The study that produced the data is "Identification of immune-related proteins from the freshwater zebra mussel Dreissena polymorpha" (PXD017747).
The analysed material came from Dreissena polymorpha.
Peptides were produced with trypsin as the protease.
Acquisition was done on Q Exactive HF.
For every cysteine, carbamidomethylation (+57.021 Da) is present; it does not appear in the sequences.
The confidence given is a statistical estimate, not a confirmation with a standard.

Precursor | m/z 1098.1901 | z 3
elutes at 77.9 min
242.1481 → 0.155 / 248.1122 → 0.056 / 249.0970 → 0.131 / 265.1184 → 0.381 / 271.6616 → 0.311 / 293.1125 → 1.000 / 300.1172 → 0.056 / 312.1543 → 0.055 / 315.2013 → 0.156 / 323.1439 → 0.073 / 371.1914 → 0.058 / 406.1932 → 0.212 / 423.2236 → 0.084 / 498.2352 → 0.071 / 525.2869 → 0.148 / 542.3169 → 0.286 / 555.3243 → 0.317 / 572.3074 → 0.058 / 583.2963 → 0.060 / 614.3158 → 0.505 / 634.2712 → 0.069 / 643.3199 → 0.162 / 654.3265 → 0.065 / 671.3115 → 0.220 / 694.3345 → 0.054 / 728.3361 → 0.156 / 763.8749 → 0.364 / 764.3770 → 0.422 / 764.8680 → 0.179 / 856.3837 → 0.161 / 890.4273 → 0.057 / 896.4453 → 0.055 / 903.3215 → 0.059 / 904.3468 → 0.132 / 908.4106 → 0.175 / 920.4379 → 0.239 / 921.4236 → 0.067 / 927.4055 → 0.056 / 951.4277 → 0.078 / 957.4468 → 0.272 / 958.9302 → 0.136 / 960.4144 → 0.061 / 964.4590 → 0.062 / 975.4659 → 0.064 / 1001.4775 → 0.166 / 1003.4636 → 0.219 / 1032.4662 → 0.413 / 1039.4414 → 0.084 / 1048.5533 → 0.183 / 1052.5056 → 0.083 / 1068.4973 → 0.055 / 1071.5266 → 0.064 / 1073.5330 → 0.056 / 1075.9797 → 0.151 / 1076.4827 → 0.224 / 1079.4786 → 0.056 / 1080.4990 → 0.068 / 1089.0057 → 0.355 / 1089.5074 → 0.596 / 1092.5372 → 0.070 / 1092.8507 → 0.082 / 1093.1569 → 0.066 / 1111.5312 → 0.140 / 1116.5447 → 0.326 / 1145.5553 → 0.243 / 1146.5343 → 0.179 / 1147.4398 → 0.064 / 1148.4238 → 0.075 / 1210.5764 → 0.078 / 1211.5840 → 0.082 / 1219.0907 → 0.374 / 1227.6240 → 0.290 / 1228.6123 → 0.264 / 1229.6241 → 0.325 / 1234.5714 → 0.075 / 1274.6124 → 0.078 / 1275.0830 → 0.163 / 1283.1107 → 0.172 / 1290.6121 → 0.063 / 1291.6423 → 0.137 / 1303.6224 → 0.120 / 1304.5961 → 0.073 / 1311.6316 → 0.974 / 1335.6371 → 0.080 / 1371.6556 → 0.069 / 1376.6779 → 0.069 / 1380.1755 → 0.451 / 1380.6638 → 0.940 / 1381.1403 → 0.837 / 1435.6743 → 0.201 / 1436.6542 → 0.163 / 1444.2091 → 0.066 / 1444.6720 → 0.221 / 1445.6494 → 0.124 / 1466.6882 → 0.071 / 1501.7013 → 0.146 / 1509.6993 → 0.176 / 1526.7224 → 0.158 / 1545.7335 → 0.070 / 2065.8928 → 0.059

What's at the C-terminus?
Arginine (R)

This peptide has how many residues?
It has 26 residues.

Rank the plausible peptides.
YEIQHGQFLIFTCEPSDVFYFEPNRR - 0.99

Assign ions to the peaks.
242.1481 = int IQ, 265.1184 = a2, 271.6616 = y4 2+, 293.1125 = b2, 300.1172 = int PSD, 323.1439 = int QHG, 371.1914 = int EIQ, 406.1932 = b3, 525.2869 = y4-NH3, 542.3169 = y4, 614.3158 = y9 2+, 643.3199 = a5, 654.3265 = y5-NH3, 671.3115 = b5, 728.3361 = b6, 763.8749 = y12 2+, 764.3770 = y12 2+ isotope, 856.3837 = b7, 908.4106 = y14 2+, 958.9302 = y15 2+, 964.4590 = y7-NH3, 975.4659 = a8, 1003.4636 = b8, 1032.4662 = y16 2+, 1080.4990 = y17-NH3 2+, 1089.0057 = y17 2+, 1089.5074 = y17 2+ isotope, 1111.5312 = y8-NH3, 1116.5447 = b9, 1145.5553 = y18 2+, 1210.5764 = y9-NH3, 1211.5840 = y9-NH3 isotope, 1219.0907 = y19 2+, 1227.6240 = y9, 1229.6241 = b10, 1274.6124 = y20-NH3 2+, 1283.1107 = y20 2+, 1311.6316 = y21 2+, 1371.6556 = y22-NH3 2+, 1376.6779 = b11, 1380.1755 = y22 2+, 1435.6743 = y23-NH3 2+, 1444.2091 = y23 2+, 1509.6993 = y12-NH3, 1526.7224 = y12, 2065.8928 = b17

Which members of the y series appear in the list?
y4, y9, y12, y14, y15, y16, y17, y18, y19, y20, y21, y22 and y23.

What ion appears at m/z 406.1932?
The ion b3 accounts for m/z 406.1932: the first 3 residues (YEI), charge 1+.

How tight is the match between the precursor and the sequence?
The expected m/z is 1098.1889, making the error +1.1 ppm.

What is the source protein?
EGF-like domain-containing protein (DPMN_153807, A0A9D4J994), residues 306 to 331.